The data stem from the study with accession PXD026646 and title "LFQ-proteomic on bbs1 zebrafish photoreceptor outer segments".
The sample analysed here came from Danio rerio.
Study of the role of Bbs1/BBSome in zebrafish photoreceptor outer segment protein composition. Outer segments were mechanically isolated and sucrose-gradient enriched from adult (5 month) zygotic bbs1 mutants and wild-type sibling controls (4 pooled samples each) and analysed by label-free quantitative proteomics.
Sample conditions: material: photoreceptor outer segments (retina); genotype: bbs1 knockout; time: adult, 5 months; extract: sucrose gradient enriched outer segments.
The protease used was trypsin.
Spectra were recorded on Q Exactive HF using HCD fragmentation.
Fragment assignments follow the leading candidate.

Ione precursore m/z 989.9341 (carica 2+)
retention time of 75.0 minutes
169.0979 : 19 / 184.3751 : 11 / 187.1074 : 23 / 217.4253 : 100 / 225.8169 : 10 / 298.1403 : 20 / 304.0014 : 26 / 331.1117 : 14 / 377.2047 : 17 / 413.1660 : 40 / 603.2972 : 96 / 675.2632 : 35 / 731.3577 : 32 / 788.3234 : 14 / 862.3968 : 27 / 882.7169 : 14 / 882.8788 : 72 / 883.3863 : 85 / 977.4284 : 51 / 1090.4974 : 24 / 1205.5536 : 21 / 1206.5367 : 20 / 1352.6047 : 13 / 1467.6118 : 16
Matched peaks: 377.2047 y3 +TEK, 603.2972 y5 +PE, 731.3577 y7 +GA, 862.3968 y8 +M, 977.4284 y9 +D, 1090.4974 y10 +I, 1205.5536 y11 +D, 1352.6047 y12 +F, 1467.6118 y13 +D, 882.8788 y16++ +PAE, 187.1074 a2, 169.0979 int PA, 298.1403 int PAE, 413.1660 int PAED, 675.2632 int PAEDFD, 883.3863 y16++ isotope
Rank 1: DVPAEDFDIDMGAPETEK
ID confidence: 99%
Modified residues: none | Error: +1.2 ppm | Matched intensity: 74% | Bond coverage: 10 of 17 | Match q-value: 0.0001 | Protein match: Pcp4a (pcp4a, Q45NF8) | Taxon: Danio rerio | Precursor neutral mass: 1977.854 Da | Order not shown by the fragments: D1-V2, P3-E5, G12-A13, P14-E15, T16-K18